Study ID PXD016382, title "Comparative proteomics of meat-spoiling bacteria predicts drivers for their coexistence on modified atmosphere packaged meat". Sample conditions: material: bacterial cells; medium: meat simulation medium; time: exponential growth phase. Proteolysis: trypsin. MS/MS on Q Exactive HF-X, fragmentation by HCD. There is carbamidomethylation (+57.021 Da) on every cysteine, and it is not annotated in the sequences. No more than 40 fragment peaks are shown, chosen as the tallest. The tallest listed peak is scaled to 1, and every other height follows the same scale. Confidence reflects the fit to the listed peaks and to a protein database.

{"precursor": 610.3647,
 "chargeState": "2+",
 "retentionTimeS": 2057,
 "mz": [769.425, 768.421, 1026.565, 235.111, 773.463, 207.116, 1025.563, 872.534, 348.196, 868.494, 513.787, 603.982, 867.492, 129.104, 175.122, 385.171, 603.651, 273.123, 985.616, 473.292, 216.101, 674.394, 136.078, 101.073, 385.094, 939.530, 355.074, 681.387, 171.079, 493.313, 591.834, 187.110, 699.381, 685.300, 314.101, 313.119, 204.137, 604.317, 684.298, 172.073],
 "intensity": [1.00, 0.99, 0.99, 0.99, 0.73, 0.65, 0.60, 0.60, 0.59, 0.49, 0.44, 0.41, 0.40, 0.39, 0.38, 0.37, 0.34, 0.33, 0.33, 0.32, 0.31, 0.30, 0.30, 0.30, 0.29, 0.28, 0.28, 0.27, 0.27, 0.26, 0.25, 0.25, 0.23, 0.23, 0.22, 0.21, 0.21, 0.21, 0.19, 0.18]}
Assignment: AYLVVNSPTKK
Chance of being right: 90%
Error: +14.4 ppm | Intensity explained: 31% | Bond coverage: 4 of 10 | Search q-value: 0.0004 | Precursor neutral mass: 1218.715 Da | Residues the ladder does not order: A1-Y2, N6-K11
Peak annotations: 129.104: y1-H2O; 136.078: immonium Y; 207.116: a2; 235.111: b2; 348.196: b3; 493.313: y9 2+; 674.394: y6; 773.463: y7; 872.534: y8; 985.616: y9